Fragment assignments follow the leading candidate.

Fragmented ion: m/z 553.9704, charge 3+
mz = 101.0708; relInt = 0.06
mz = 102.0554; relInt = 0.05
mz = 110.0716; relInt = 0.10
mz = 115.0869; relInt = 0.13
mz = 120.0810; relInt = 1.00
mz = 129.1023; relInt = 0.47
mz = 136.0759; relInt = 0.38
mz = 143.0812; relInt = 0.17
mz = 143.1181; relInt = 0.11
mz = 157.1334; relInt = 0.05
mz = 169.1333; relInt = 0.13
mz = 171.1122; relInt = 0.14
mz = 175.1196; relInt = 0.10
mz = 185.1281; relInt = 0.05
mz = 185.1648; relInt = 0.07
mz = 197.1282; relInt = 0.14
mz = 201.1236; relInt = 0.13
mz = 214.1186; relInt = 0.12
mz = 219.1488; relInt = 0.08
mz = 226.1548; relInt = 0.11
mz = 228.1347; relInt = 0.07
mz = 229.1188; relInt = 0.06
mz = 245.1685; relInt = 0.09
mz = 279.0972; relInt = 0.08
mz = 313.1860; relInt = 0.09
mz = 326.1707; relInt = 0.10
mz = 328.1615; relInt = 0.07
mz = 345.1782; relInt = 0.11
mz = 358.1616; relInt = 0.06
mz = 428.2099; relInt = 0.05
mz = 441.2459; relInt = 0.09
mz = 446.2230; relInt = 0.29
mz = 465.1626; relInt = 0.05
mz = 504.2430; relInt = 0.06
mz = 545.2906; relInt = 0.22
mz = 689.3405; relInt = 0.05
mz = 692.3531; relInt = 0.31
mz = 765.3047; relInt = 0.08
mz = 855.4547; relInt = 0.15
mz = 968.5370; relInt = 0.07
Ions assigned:
345.1782	y3
446.2230	y4
545.2906	y5
692.3531	y6
855.4547	b8
968.5370	b9
129.1023	y1-H2O
428.2099	y4-H2O
226.1548	b4-H2O++
101.0708	Imm-Q
120.0810	Imm-F
Leading candidate: KVQLVGDDLFVTN[Ammonia-loss]TK
Certainty: 0.40
Observed mass: 1658.889 Da

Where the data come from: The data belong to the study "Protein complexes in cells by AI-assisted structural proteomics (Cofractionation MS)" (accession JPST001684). Source species: Bacillus subtilis subsp. subtilis str. 168. Experimental condition: strain: 168. Cleavage enzyme: trypsin. The spectra were recorded on Q Exactive.